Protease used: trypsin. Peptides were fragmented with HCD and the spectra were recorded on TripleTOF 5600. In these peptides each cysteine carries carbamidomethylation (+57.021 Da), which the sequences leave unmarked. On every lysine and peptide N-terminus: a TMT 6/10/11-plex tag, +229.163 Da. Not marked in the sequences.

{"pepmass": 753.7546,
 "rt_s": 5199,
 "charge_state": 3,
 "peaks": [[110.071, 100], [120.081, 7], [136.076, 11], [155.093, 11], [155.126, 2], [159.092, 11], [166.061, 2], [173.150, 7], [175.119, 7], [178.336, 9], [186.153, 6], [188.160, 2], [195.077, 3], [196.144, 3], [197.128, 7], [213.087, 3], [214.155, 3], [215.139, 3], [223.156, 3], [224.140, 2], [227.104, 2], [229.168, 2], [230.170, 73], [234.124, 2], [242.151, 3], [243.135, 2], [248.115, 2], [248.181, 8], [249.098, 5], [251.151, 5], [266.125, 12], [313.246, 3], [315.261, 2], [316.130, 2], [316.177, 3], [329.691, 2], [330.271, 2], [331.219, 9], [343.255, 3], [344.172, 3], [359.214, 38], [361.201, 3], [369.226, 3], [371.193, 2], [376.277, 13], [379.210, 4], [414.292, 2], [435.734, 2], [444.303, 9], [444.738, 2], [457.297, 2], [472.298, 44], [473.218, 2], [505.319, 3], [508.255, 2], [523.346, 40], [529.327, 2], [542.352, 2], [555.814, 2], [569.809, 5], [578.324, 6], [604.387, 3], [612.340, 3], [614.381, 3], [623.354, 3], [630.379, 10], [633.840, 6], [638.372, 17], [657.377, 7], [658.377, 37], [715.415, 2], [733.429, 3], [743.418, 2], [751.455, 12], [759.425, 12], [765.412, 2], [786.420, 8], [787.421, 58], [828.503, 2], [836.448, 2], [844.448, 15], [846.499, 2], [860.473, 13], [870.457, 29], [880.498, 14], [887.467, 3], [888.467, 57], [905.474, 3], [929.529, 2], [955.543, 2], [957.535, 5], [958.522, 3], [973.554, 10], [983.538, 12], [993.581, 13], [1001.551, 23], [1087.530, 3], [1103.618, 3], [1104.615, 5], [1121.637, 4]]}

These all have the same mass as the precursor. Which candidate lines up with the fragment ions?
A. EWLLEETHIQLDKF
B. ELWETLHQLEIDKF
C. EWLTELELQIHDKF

Candidate B. Totals of matched b and y ions: 5 for A, 14 for B and 7 for C.

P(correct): 99%
Identified fragments: 110.071 = imm. H; 120.081 = imm. F; 159.092 = imm. W; 197.128 = int(TL-H2O); 214.155 = int(QL-CO); 215.139 = int(TL); 223.156 = int(LH-CO); 230.170 = whole tag; 242.151 = int(QL); 243.135 = int(LE); 251.151 = int(LH); 266.125 = int(HQ); 316.130 = int(WE); 331.219 = a(1); 359.214 = b(1); 371.193 = int(QLE); 379.210 = int(LHQ); 444.303 = a(2); 472.298 = b(2); 508.255 = int(HQLE); 523.346 = y(2); 569.809 = b(7)²⁺; 630.379 = a(3); 633.840 = b(8)²⁺; 638.372 = y(3); 658.377 = b(3); 715.415 = int(EIDK); 751.455 = y(4); 759.425 = a(4); 787.421 = b(4); 860.473 = a(5); 870.457 = b(5)-H2O; 880.498 = y(5); 888.467 = b(5); 973.554 = a(6); 983.538 = b(6)-H2O; 993.581 = y(6); 1001.551 = b(6); 1104.615 = y(7)-NH3; 1121.637 = y(7)